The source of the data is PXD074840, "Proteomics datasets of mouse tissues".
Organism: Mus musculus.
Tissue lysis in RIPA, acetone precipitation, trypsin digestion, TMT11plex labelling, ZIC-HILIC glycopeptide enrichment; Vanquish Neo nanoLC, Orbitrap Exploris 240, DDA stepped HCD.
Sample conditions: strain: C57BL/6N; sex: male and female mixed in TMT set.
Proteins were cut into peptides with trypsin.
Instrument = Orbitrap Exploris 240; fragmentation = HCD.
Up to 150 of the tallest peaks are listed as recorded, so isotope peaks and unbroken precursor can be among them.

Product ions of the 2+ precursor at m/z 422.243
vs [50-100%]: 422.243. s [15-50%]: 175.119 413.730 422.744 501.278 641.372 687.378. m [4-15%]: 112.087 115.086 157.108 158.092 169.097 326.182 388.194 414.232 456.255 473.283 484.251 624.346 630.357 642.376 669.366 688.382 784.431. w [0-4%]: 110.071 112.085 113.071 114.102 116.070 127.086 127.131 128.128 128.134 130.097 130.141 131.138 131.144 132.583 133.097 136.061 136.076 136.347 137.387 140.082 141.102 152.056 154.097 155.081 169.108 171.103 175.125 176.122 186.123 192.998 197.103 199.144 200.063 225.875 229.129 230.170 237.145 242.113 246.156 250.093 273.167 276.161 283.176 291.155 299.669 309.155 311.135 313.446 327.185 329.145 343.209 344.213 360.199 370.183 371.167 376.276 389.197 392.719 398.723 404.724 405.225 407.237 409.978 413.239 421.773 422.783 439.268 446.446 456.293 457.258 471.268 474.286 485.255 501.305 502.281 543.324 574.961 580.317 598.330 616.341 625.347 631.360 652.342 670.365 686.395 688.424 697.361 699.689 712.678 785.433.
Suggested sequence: RGSSLPAR
Chance of being right: 99%
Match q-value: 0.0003
Measured neutral mass: 842.471 Da
Order not shown by the fragments: none
Matched peaks: 112.087 -> immonium R-NH3; 127.131 -> reporter; 128.128 -> reporter; 128.134 -> reporter; 130.141 -> reporter; 131.138 -> reporter; 131.144 -> reporter; 141.102 -> int PA-CO; 157.108 -> y1-H2O; 158.092 -> y1-NH3; 169.097 -> int PA; 175.119 -> y1; 176.122 -> y1 isotope; 197.103 -> b2-NH3; 229.129 -> y2-NH3; 246.156 -> y2; 273.167 -> a3; 291.155 -> b6-NH3++; 299.669 -> b6++; 326.182 -> y3-NH3; 327.185 -> y3-NH3 isotope; 343.209 -> y3; 344.213 -> y3 isotope; 360.199 -> a4; 370.183 -> b4-H2O; 371.167 -> b4-NH3; 388.194 -> b4; 389.197 -> b4 isotope; 413.239 -> p-H2O++; 413.730 -> p-NH3++; 414.232 -> p-NH3++ isotope; 422.243 -> p++; 422.744 -> p++ isotope; 439.268 -> y4-NH3; 456.293 -> y4; 473.283 -> a5; 474.286 -> a5 isotope; 484.251 -> b5-NH3; 485.255 -> b5-NH3 isotope; 501.278 -> b5; 502.281 -> b5 isotope; 543.324 -> y5; 580.317 -> b6-H2O; 598.330 -> b6; 630.357 -> y6; 631.360 -> y6 isotope; 641.372 -> a7; 642.376 -> a7 isotope; 652.342 -> b7-NH3; 669.366 -> b7; 670.365 -> b7 isotope; 687.378 -> y7; 688.382 -> y7 isotope